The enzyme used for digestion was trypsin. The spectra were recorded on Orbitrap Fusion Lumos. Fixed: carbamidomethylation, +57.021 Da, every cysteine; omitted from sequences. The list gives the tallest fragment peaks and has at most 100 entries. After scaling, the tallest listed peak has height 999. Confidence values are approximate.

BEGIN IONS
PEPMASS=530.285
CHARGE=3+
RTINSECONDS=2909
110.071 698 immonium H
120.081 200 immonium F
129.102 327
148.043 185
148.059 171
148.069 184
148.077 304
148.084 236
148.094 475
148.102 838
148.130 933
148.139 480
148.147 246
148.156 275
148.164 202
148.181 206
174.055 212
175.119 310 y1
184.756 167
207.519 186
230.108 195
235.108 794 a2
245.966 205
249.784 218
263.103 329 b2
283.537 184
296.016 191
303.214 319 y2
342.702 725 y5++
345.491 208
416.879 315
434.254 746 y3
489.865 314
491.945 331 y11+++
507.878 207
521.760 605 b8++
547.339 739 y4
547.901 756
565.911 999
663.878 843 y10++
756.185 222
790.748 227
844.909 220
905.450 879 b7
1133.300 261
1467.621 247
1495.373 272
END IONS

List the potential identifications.
DFLRPFEHIMKR
How sure: 0.99
Could also be: none close